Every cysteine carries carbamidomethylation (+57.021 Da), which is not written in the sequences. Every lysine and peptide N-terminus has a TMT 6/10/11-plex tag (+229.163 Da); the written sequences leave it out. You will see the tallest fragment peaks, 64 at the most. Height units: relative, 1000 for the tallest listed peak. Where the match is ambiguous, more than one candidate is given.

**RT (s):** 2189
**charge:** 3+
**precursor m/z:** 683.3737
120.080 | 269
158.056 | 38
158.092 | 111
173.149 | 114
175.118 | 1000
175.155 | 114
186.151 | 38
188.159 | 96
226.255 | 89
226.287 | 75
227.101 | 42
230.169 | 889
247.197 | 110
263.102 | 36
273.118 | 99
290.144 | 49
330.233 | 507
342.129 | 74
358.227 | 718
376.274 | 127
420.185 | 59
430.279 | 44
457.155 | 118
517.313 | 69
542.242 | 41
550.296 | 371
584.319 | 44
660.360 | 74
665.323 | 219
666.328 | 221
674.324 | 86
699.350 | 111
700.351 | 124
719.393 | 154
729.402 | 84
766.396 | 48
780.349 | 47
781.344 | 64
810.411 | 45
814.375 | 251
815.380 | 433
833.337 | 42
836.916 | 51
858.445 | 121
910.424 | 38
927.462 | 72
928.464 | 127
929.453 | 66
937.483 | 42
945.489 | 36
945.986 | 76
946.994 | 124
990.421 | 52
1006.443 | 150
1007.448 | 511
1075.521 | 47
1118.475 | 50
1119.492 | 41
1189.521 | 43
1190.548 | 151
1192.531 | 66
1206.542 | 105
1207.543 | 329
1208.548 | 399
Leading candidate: TVSPDEITTRPMDK
Match confidence: high
Other candidates: none found
Modifications: only the fixed ones
Precursor error: -1.6 ppm
Matched intensity: 17%
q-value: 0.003
Protein: Outer kinetochore KNL1 complex subunit KNL1 (KNL1, Q8NG31)
Protein positions: 954-967
Precursor neutral mass: 2047.099 Da
Fragment matches: tag ion = 230.169, y1 = 376.274, b2 = 430.279, b3 = 517.313, y9 2+ = 660.360, y4 = 719.393, b5 = 729.402, y11 2+ = 766.396, b13 2+ = 836.916, b6 = 858.445

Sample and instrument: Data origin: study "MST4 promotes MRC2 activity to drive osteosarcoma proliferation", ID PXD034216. The sample was prepared from Homo sapiens. The enzyme used for digestion was trypsin. Instrument and fragmentation method: Orbitrap Fusion, HCD.